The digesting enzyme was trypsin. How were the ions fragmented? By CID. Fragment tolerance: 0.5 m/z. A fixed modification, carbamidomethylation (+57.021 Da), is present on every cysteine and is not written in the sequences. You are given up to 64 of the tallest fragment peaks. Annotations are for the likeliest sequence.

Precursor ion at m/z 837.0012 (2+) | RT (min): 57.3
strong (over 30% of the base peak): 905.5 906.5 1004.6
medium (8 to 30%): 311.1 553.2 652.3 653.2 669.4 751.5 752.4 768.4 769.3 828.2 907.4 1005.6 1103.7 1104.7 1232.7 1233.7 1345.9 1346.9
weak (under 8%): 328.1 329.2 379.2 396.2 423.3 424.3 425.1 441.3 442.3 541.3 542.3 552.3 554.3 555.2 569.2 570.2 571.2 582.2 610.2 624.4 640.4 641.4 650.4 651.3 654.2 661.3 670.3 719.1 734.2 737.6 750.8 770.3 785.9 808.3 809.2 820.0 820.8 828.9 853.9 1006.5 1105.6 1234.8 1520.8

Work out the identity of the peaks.
m/z 379.2: y3 +IIK[Label:13C(6)]
m/z 650.4: y6 +SAL
m/z 905.5: y9 +PSA
m/z 1004.6: y10 +V
m/z 1103.7: y11 +V
m/z 1232.7: y12 +E
m/z 1345.9: y13 +I
m/z 737.6: y14(2+) +Q
m/z 328.1: b3 +QAQ
m/z 441.3: b4 +I
m/z 570.2: b5 +E
m/z 669.4: b6 +V
m/z 768.4: b7 +V
m/z 1520.8: b15
m/z 311.1: b3-NH3
m/z 423.3: b4-H2O
m/z 424.3: b4-NH3
m/z 552.3: b5-H2O
m/z 553.2: b5-NH3
m/z 652.3: b6-NH3
m/z 751.5: b7-NH3
m/z 641.4: a6
m/z 828.2: precursor-H2O(2+)
m/z 554.3: b5-NH3 13C
m/z 571.2: b5 13C
m/z 670.3: b6 13C
m/z 752.4: b7-NH3 13C
m/z 769.3: b7 13C
m/z 906.5: y9 13C
m/z 1005.6: y10 13C
m/z 1104.7: y11 13C

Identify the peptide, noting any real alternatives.
QAQIEVVPSASALIIK[Label:13C(6)], almost certain

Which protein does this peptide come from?
Large ribosomal subunit protein uL11 (Rpl12, P35979), residues 68 to 83.